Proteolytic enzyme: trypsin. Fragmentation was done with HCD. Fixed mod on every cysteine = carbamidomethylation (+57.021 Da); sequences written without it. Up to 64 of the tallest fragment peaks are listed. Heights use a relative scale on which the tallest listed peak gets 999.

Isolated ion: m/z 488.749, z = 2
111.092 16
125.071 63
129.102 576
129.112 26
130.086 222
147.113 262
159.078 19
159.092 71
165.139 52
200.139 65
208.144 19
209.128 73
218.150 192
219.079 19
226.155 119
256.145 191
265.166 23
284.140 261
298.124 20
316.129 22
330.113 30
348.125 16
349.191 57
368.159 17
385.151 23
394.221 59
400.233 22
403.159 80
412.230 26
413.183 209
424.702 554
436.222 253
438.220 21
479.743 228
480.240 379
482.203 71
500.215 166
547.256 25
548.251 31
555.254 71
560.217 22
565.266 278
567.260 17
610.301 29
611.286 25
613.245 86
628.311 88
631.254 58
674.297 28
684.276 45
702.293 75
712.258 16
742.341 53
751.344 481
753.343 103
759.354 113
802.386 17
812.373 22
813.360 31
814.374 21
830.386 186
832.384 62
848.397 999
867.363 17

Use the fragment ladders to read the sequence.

Charge 2+ and m/z 488.749 put the neutral mass of the precursor at 975.483 Da.

Reading the y ions from the C-terminus, with water plus a proton (19.018) as the start:
y1 147.113: +128.095 = K
y2 218.150: +71.037 = A
y3 349.191: +131.041 = M
y4 436.222: +87.031 = S
y5 565.266: +129.044 = E
y6 751.344: +186.078 = W
y7 848.397: +97.053 = P
Step from the last y ion to MH+: 128.09 = K

Start at 1.007 (a proton) and follow the b series from the N-terminus:
b2 226.155: +225.148 = a gap that could be K + P
b? 628.311: +402.156 = an unread stretch
b? 759.354: +131.043 = M
b? 830.386: +71.032 = A
Going from the last b ion to the whole peptide (MH+ minus water): 128.09 = K

Matched peptide: KPWESMAK. Calculated mass: 975.485 Da.

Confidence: 0.99
Marked peaks:
* 147.113 = y1 +K
* 218.150 = y2 +A
* 349.191 = y3 +M
* 436.222 = y4 +S
* 565.266 = y5 +E
* 751.344 = y6 +W
* 848.397 = y7 +P
* 424.702 = y7++
* 226.155 = b2 +KP
* 628.311 = b5 +WES
* 759.354 = b6 +M
* 830.386 = b7 +A
* 129.102 = y1-H2O
* 130.086 = y1-NH3
* 200.139 = y2-H2O
* 547.256 = y5-H2O
* 208.144 = b2-H2O
* 209.128 = b2-NH3
* 394.221 = b3-H2O
* 610.301 = b5-H2O
* 611.286 = b5-NH3
* 812.373 = b7-H2O
* 813.360 = b7-NH3
* 479.743 = p-H2O++
* 480.240 = p-NH3++
* 219.079 = internal-SM
* 256.145 = internal-PW-CO
* 284.140 = internal-PW
* 316.129 = internal-WE
* 330.113 = internal-ESM-H2O
* 348.125 = internal-ESM
* 385.151 = internal-WES-H2O
* 403.159 = internal-WES
* 413.183 = internal-PWE
* 500.215 = internal-PWES
* 631.254 = internal-PWESM
* 702.293 = internal-PWESMA
* 159.092 = immonium W